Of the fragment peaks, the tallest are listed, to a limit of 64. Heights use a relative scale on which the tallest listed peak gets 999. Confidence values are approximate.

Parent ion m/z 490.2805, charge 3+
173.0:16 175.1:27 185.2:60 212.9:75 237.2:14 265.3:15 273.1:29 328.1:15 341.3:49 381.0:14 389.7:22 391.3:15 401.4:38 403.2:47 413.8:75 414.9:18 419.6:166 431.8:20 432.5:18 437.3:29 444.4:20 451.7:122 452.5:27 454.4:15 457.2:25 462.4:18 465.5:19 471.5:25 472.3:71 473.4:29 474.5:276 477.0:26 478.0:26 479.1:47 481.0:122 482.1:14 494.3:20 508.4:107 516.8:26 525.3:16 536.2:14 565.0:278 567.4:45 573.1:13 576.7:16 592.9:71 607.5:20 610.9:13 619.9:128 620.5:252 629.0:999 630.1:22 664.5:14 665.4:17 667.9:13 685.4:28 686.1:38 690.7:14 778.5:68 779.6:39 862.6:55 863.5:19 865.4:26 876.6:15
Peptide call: VLQILTHGIGFDR
ID confidence: very high
Next best: none close
PTMs: none | Formula: C67H109N19O18 | Calculated mass: 1467.8198 Da | Precursor error: -0.1 ppm | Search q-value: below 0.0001 | Residues whose order the peaks leave open: F11-D12
Fragment ions:
173.0 16 none
175.1 27 y1+
185.2 60 a2+
212.9 75 none
237.2 14 none
265.3 15 none
273.1 29 y2-NH3+
328.1 15 none
341.3 49 b3+
381.0 14 none
389.7 22 none
391.3 15 none
401.4 38 y7++
403.2 47 b7++
413.8 75 none
414.9 18 none
419.6 166 y11+++
431.8 20 b8++
432.5 18 none
437.3 29 none
444.4 20 none
451.7 122 y8++
452.5 27 none
454.4 15 none
457.2 25 none
462.4 18 none
465.5 19 none
471.5 25 none
472.3 71 none
473.4 29 none
474.5 276 none
477.0 26 none
478.0 26 none
479.1 47 none
481.0 122 none
482.1 14 none
494.3 20 y4+
508.4 107 y9++
516.8 26 b10++
525.3 16 none
536.2 14 none
565.0 278 y10++
567.4 45 b5+
573.1 13 none
576.7 16 none
592.9 71 none
607.5 20 none
610.9 13 none
619.9 128 y11-H2O++
620.5 252 none
629.0 999 y11++
630.1 22 none
664.5 14 none
665.4 17 none
667.9 13 none
685.4 28 y12++
686.1 38 none
690.7 14 none
778.5 68 none
779.6 39 none
862.6 55 b8+
863.5 19 b8+ M+1
865.4 26 none
876.6 15 none

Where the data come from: This one is from Verticillium longisporum. Experimental condition: strain: Vl43; material: culture supernatant (exoproteome); medium: simulated xylem medium; time: 4 days in test medium after 4 days pre-culture. Cleavage enzyme: trypsin. Which instrument and fragmentation? LTQ Orbitrap Velos and CID. Fragment m/z values are accurate only to about 0.5.